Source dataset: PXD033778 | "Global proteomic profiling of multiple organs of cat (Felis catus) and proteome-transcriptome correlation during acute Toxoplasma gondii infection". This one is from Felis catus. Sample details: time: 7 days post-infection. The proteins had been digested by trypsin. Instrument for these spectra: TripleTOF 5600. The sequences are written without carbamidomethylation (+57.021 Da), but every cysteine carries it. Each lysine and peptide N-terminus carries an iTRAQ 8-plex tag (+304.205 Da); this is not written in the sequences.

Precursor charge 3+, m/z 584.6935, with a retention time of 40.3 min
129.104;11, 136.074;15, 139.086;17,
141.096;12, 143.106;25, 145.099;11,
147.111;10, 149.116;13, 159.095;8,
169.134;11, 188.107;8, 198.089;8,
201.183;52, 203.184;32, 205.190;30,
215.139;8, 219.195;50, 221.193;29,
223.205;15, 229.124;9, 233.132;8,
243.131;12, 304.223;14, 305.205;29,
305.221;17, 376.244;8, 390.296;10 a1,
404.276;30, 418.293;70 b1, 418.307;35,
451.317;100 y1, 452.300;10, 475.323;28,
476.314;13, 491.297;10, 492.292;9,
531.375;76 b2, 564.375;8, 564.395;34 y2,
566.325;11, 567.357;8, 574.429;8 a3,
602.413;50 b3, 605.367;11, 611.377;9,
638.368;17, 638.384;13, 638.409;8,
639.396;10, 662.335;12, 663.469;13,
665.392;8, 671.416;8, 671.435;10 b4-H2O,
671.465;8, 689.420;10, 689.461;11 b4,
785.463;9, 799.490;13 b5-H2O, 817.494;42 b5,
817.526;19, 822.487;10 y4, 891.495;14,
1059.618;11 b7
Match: LLASQLEEIK [very high, 99%]
PTMs: only the fixed ones
Molecular formula: C65[13C]14H138N18[15N]2O23
Calculated monoisotopic mass: 1751.0654 Da
Mass error: -3.8 ppm
Intensity explained: 36%
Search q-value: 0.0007
From protein: Leucine zipper protein 1 (LUZP1, A0ABI7ZYW3)
Species: Felis catus
Measured neutral mass: 1751.059 Da
Residues whose order the peaks leave open: none